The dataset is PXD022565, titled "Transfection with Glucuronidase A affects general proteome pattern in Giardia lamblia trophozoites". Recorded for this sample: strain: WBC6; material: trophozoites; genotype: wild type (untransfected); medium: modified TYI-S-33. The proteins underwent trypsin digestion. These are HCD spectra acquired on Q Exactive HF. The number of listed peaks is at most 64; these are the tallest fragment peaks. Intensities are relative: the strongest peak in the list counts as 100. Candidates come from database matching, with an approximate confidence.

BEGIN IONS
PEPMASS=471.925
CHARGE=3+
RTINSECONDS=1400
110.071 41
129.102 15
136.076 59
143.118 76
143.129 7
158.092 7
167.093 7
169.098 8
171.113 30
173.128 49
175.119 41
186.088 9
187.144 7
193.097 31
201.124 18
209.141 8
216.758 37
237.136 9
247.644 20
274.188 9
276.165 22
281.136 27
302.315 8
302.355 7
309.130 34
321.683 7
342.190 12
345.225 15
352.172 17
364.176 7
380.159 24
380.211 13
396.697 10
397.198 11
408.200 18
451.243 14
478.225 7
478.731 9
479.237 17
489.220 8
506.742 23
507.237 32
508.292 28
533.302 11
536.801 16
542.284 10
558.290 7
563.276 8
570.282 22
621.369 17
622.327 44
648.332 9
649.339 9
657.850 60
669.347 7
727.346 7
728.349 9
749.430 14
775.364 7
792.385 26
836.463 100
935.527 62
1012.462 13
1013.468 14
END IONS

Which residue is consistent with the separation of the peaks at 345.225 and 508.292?
With a residue mass of 163.063, tyrosine (Y) matches the gap of 163.067.

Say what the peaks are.
110.071 immonium H
136.076 immonium Y
143.118 a2
158.092 y1-NH3
171.113 b2
175.119 y1
186.088 int. AGG
209.141 int. HV-CO
237.136 int. HV
274.188 y2
309.130 int. GGGH
345.225 y3
397.198 b9++
451.243 a6
479.237 b6
508.292 y4
536.801 y9++
621.369 y5
622.327 y12++
649.339 y13-NH3++
657.850 y13++
749.430 y6
836.463 y7
935.527 y8

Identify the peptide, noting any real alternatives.
VAGGGHVSQIYAVR
Est. probability: 99%

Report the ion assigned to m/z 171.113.
The identity of the m/z 171.113 peak is b2: the first 2 residues (VA), charge 1+.

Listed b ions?
b2, b6 and b9.